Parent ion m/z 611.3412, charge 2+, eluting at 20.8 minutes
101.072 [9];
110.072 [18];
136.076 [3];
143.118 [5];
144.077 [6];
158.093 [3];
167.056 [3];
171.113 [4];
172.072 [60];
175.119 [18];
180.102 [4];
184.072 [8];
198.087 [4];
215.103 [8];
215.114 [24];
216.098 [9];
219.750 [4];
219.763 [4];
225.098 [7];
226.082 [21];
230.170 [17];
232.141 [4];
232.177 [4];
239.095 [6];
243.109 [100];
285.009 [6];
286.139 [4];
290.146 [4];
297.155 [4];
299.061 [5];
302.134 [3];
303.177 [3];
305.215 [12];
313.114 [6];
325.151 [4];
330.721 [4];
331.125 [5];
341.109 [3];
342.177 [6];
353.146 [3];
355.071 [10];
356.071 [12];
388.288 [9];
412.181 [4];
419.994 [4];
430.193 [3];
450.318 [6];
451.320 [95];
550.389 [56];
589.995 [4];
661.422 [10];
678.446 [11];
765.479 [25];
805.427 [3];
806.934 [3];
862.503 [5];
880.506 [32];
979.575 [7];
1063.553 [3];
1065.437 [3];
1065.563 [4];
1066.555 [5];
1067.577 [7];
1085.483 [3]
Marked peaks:
ion	m/z
immonium Q	101.072
AV-CO internal	143.118
a2	144.077
AV internal	171.113
b2	172.072
SQ-H2O internal	198.087
VD internal	215.103
a3	215.114
SQ internal	216.098
b3-H2O	225.098
b3-NH3	226.082
b3	243.109
AVD internal	286.139
VDS internal	302.134
whole tag	305.215
DSQ-H2O internal	313.114
b4-NH3	325.151
DSQ internal	331.125
b4	342.177
VDSQ internal	430.193
y1	451.320
y2	550.389
y3-NH3	661.422
y3	678.446
y4	765.479
y5-H2O	862.503
y5	880.506
y6	979.575
Putative peptide: NGAVDSQVK(tmtpro) [99%]
Mods: a TMTpro tag on K9; Precursor error: -0.6 ppm; Bond coverage: 7 of 8; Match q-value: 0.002; Residues the ladder does not order: N1-G2

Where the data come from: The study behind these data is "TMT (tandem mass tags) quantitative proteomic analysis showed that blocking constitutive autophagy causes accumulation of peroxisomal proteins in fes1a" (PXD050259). Sample from Arabidopsis thaliana. The sample: material: seedlings; medium: MS solid medium. The protein sample was treated with trypsin for digestion. Spectra from Q Exactive HF, fragmentation method HCD.